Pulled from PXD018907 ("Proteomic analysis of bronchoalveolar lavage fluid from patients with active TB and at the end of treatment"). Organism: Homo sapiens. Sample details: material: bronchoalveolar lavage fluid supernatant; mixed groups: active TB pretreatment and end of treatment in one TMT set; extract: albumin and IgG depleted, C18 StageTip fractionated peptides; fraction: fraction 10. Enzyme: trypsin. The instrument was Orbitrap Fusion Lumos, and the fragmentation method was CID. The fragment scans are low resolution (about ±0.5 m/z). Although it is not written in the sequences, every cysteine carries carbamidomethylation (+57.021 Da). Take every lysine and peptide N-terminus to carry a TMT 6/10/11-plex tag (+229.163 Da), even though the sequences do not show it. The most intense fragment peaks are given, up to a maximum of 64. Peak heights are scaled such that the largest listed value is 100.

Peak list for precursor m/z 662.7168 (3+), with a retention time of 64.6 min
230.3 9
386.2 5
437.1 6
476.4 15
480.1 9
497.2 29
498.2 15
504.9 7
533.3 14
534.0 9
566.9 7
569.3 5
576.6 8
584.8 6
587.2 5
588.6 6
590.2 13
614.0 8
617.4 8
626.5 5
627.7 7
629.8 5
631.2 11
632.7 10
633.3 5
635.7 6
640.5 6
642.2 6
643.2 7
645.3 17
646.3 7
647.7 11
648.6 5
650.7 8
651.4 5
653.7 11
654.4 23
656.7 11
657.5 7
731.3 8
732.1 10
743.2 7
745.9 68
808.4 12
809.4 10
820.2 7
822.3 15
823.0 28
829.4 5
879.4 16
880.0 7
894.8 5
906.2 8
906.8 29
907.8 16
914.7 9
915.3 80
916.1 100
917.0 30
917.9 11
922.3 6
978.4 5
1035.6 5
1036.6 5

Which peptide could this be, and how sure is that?
LCGTFLGGPKPPQR
Chance of being right: 99%

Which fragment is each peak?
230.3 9 unknown
386.2 5 unknown
437.1 6 unknown
476.4 15 y6²⁺ or y11³⁺
480.1 9 unknown
497.2 29 y4
498.2 15 unknown
504.9 7 y7²⁺
533.3 14 y8²⁺
534.0 9 unknown
566.9 7 b9²⁺
569.3 5 unknown
576.6 8 unknown
584.8 6 unknown
587.2 5 unknown
588.6 6 unknown
590.2 13 y9²⁺
614.0 8 unknown
617.4 8 unknown
626.5 5 unknown
627.7 7 unknown
629.8 5 unknown
631.2 11 unknown
632.7 10 unknown
633.3 5 unknown
635.7 6 unknown
640.5 6 unknown
642.2 6 unknown
643.2 7 unknown
645.3 17 unknown
646.3 7 unknown
647.7 11 unknown
648.6 5 unknown
650.7 8 unknown
651.4 5 unknown
653.7 11 unknown
654.4 23 unknown
656.7 11 unknown
657.5 7 unknown
731.3 8 unknown
732.1 10 unknown
743.2 7 unknown
745.9 68 b10²⁺
808.4 12 b5
809.4 10 unknown
820.2 7 unknown
822.3 15 y13²⁺
823.0 28 unknown
829.4 5 unknown
879.4 16 unknown
880.0 7 unknown
894.8 5 unknown
906.2 8 unknown
906.8 29 b13²⁺
907.8 16 unknown
914.7 9 unknown
915.3 80 unknown
916.1 100 unknown
917.0 30 unknown
917.9 11 unknown
922.3 6 unknown
978.4 5 b7
1035.6 5 b8
1036.6 5 unknown

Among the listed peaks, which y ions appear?
y4, y7, y8, y9 and y13.